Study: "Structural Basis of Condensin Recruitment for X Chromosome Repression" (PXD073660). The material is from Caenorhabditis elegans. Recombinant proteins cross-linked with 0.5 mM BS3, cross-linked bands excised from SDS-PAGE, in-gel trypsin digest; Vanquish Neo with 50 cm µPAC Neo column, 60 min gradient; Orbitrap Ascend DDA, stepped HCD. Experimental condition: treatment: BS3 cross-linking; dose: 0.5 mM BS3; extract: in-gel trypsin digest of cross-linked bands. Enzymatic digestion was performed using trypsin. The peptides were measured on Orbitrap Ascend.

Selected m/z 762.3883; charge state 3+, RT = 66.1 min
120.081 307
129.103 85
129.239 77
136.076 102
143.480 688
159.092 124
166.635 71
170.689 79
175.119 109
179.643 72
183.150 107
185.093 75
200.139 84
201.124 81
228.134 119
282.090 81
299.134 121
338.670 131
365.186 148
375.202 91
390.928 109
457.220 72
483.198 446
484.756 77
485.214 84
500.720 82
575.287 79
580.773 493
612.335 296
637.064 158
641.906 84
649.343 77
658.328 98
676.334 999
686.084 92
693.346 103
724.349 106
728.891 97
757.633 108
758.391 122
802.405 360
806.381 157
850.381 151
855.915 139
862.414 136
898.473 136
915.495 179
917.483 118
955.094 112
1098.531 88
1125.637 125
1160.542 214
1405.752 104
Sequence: GLGFLQE[+57.0215]IPIPSNWPVDAM[+15.9949]K
P(correct): 35%
Alternative assignments: other (65%)
Annotated peaks: imm(F) 120.081; y1-H2O 129.103; imm(W) 159.092; internal PS 185.093; a3 200.139; b3 228.134; internal PSN 299.134; y6^2+ 338.670; y3 365.186; b4 375.202; internal PSNW 485.214; internal FLQE[+57.0215] 575.287; y10^2+ 580.773; y6-CH4SO 612.335; y6-H2O 658.328; y6 676.334; b7 802.405; y7 862.414; b8-NH3 898.473; b8 915.495; b10 1125.637; y10 1160.542; b13-H2O 1405.752